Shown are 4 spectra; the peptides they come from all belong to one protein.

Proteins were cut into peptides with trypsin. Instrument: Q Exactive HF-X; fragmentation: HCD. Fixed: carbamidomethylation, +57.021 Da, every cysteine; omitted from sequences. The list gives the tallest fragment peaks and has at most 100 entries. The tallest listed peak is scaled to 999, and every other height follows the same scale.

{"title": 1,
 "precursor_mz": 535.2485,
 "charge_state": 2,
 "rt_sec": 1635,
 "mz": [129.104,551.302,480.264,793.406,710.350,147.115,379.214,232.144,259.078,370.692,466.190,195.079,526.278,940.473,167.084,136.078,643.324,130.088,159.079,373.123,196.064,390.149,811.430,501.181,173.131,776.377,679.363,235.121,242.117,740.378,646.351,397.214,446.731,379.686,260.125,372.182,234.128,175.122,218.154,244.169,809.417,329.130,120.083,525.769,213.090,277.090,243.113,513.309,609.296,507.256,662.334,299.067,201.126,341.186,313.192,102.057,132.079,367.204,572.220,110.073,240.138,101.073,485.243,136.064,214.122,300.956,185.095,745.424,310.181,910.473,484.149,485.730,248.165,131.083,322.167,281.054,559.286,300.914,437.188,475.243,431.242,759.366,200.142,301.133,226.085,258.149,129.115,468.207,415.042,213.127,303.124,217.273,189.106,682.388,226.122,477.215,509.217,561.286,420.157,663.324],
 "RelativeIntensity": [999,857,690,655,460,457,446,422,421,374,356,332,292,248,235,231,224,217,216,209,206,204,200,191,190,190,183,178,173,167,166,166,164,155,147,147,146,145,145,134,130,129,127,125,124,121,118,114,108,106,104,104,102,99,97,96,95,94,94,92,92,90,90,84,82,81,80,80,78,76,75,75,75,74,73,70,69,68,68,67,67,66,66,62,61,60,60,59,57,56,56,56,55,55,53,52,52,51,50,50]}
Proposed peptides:
  EM(+15.99)NQATFGR (99%)
Peaks accounted for:
101.073 → Q immonium
102.057 → a1
120.083 → F immonium
129.115 → R immonium
175.122 → y1
213.090 → b2-CH4SO
232.144 → y2
259.078 → b2-H2O
277.090 → b2
373.123 → b3-H2O
379.214 → y3
390.149 → internal M(+15.99)NQ
480.264 → y4
501.181 → b4-H2O
551.302 → y5
572.220 → b5-H2O
662.334 → y6-NH3
679.363 → y6
776.377 → y7-NH3
793.406 → y7
Likely co-fragmented peptide: TGTVTM(+15.99)DVTK (2+, m/z 534.77): y1 147.115, b2 159.079, y2 248.165, y5 609.296, y6 710.350, y7 809.417, y8 910.473

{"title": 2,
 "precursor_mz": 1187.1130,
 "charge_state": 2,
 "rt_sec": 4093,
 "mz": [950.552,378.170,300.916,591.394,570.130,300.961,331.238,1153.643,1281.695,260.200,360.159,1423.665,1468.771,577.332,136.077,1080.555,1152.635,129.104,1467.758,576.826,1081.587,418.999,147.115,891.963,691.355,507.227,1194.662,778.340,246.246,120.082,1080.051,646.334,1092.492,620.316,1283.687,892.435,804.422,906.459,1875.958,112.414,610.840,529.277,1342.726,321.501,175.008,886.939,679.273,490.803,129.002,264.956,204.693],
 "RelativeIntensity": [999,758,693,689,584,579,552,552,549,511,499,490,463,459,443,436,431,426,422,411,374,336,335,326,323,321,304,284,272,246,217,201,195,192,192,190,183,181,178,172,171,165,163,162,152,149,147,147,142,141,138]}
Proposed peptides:
  VDYVDGEKWSLMPFDFLALK (99%)
Peaks accounted for:
120.082 → F immonium
129.104 → y1-H2O
136.077 → Y immonium
147.115 → y1
260.200 → y2
331.238 → y3
360.159 → b3-H2O
378.170 → b3
507.227 → internal PFDF
591.394 → y5
620.316 → internal PFDFL
691.355 → internal PFDFLA
778.340 → b7
950.552 → y8
1080.051 → y18++
1080.555 → y18++ 13C
1081.587 → y9
1092.492 → b9
1194.662 → y10
1281.695 → y11
1423.665 → b12
1467.758 → y12
1468.771 → y12 13C

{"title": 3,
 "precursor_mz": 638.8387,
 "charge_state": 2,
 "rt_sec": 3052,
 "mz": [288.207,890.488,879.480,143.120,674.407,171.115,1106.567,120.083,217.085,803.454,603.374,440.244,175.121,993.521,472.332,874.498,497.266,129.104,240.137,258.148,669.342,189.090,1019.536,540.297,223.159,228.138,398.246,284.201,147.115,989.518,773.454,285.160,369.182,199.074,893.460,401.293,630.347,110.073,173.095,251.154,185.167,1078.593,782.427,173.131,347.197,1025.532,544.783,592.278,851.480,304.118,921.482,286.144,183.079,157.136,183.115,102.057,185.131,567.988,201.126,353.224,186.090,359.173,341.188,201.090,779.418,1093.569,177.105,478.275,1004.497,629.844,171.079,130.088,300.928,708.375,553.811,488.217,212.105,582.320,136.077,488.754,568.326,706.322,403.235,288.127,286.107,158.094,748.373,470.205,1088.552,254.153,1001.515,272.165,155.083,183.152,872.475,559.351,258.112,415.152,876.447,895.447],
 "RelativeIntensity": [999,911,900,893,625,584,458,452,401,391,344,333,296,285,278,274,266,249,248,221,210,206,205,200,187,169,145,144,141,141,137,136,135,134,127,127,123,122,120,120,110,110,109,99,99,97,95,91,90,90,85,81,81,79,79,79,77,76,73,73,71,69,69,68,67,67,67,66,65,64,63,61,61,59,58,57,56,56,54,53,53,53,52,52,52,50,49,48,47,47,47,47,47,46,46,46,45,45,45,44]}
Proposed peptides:
  GLSESEAMAIIR (99%)
Peaks accounted for:
102.057 → E immonium
143.120 → a2
158.094 → y1-NH3
171.115 → b2
173.095 → internal EA-CO
173.131 → internal LS-CO
175.121 → y1
183.079 → internal EA-H2O
183.115 → internal LS-H2O
189.090 → internal SE-CO
199.074 → internal SE-H2O
201.090 → internal EA
201.126 → internal LS
217.085 → internal SE
240.137 → b3-H2O
258.148 → b3
286.107 → internal SES-H2O
288.207 → y2
304.118 → internal SES
369.182 → b4-H2O
401.293 → y3
472.332 → y4
544.783 → y10-H2O++
603.374 → y5
674.407 → y6
803.454 → y7
872.475 → y8-H2O
890.488 → y8
1001.515 → y9-H2O
1019.536 → y9
1088.552 → y10-H2O
1106.567 → y10
Likely co-fragmented peptide: ALSLNATEGFVR (2+, m/z 639.35): b2 185.131, b3 272.165, y6 708.375, y7 779.418, y8 893.460

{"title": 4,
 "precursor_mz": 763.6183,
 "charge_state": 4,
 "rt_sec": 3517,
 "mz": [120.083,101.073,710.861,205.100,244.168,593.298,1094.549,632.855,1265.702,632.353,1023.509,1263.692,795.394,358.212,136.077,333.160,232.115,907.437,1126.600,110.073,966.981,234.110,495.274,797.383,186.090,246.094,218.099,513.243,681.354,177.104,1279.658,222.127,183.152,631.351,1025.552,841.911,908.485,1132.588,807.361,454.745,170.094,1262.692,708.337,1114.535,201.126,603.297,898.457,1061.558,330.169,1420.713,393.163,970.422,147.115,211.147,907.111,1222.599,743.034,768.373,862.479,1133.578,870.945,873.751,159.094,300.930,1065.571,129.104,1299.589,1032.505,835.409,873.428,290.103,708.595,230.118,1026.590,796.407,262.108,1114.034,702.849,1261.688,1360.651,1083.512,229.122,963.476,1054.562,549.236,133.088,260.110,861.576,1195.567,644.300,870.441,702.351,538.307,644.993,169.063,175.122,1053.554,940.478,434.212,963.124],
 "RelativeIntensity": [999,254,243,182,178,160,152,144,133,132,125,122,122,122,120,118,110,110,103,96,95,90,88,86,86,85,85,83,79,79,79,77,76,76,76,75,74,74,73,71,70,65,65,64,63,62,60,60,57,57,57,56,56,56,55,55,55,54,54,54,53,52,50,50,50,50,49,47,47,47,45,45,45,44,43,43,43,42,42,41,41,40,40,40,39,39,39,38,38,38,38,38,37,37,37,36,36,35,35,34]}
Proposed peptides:
  FGQTDLYYMHLFDPTQADLNWHNPK (99%)
Peaks accounted for:
101.073 → Q immonium
110.073 → H immonium
120.083 → F immonium
129.104 → y1-H2O
136.077 → Y immonium
147.115 → y1
159.094 → W immonium
177.104 → a2
186.090 → internal GQ
201.126 → internal DL-CO
205.100 → b2
229.122 → internal DL
230.118 → internal QT
244.168 → y2
330.169 → internal TDL
333.160 → b3
358.212 → y3
434.212 → b4
454.745 → y7++
495.274 → y4
549.236 → b5
603.297 → y10-NH3++
644.993 → y16+++
681.354 → y5
702.351 → y12-NH3++
702.849 → y12-NH3++ 13C
710.861 → y12++
743.034 → y18+++
768.373 → y13++
795.394 → y6
797.383 → y19+++
841.911 → y14++
873.428 → y21+++
898.457 → y15++
907.111 → y22+++
908.485 → y7
966.981 → y16++
1023.509 → y8
1032.505 → y17++
1094.549 → y9
1114.034 → y18++
1114.535 → y18++ 13C
1195.567 → y19++
1222.599 → y10
1420.713 → y12

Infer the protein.
Alpha,alpha-phosphotrehalase (treC, A0AAW9K4P6, Carnobacterium maltaromaticum).

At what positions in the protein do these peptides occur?
FGQTDLYYMHLFDPTQADLNWHNPK (150-174), EMNQATFGR (233-241), VDYVDGEKWSLMPFDFLALK (281-300), GLSESEAMAIIR (395-406).

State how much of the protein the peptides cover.
66 of 552 residues, which is 12%.